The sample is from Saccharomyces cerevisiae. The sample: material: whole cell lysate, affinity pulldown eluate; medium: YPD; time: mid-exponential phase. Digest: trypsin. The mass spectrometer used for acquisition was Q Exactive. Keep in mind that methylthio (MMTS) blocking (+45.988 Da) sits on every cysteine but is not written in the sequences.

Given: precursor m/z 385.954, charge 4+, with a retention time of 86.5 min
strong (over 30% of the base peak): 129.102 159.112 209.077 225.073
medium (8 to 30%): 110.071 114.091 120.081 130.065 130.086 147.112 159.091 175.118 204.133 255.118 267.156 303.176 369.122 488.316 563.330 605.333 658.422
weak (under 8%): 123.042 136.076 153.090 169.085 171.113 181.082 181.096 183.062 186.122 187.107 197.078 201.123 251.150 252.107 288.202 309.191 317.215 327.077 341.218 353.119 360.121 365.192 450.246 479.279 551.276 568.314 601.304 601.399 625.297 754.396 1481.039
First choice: SVKPM[Oxidation]DIWNHIGK
P(correct): 0.99
PTMs: oxidation on M5
Molecular formula: C69H109N19O19S
Monoisotopic mass: 1539.7868 Da
Matched intensity: 44%
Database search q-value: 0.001
Order not shown by the fragments: S1-V2, K3-I7, N9-H10
Fragment annotation:
ion	m/z
Imm-H	110.071
y1-H2O	129.102
y1-NH3	130.086
y1	147.112
Imm-W	159.091
y3(2+)	159.112
y2-H2O	186.122
b2	187.107
y2	204.133
y3	317.215
internal PM[Oxidation]D	360.121
internal NHI	365.192
y5	568.314
y6	754.396